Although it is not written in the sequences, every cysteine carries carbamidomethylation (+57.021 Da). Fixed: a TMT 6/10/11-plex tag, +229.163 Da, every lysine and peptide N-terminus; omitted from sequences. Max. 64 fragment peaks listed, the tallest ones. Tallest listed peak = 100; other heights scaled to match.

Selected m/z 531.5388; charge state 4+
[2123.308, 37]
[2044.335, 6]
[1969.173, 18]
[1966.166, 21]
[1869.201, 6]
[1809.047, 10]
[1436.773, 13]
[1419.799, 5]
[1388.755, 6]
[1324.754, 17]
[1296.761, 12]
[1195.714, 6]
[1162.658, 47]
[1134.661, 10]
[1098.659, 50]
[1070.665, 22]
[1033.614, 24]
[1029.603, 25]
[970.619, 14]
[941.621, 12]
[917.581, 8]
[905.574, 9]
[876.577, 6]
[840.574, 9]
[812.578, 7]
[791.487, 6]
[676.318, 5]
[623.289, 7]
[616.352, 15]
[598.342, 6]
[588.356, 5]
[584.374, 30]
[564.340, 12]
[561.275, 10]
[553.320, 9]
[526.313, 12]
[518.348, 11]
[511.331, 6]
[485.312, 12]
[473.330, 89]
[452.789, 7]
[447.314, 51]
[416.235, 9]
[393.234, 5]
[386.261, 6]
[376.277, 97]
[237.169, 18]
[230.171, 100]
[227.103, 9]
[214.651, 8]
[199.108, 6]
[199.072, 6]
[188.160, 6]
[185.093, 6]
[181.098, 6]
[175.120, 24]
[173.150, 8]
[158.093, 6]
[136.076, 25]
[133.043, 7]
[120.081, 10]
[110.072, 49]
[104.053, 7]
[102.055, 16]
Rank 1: M[+15.9949]KGLEEPEM[+15.9949]DPK
ID confidence: 0.99
Molecular formula: C83[13C]12H158N17[15N]3O29S2 | Calculated monoisotopic mass: 2122.1259 Da | Error: +0.1 ppm | Backbone bonds with an ion: 8 of 11 | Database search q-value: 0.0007 | Source protein: Heterogeneous nuclear ribonucleoprotein U-like protein 2 (HNRNPUL2, Q1KMD3) | Location: 495-506 | Protein's organism: Homo sapiens | Observed mass: 2122.126 Da | Order not fixed by the main ion series: M1-G3, P7-E8
Interpreted peaks: imm(E) 102.055 | imm(M) 104.053 | whole tag 230.171 | y2 2+ 237.169 | y1 376.277 | b4 2+ 452.789 | y2 473.330 | y3 588.356 | b3 791.487 | b4-CH4SO 840.574 | b5 1033.614 | b6-CH4SO 1098.659 | a6 1134.661 | b6 1162.658 | b7-CH4SO 1195.714 | b8-CH4SO 1324.754 | b8 1388.755

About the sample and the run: Derived from Homo sapiens. Experimental condition: strain: iPSC line with NKX2-1 GFP and SFTPC tdTomato reporters; material: iPSC-derived alveolar epithelial type 2 cells; genotype: doxycycline-inducible KRAS G12D in AAVS1; extract: whole proteome; tmt mix: doxycycline vs vehicle. Enzymatic digestion was performed using trypsin. Spectra from Q Exactive HF-X. These are deconvoluted peaks, so an ion of higher charge, the precursor included, can appear at its 1+ m/z.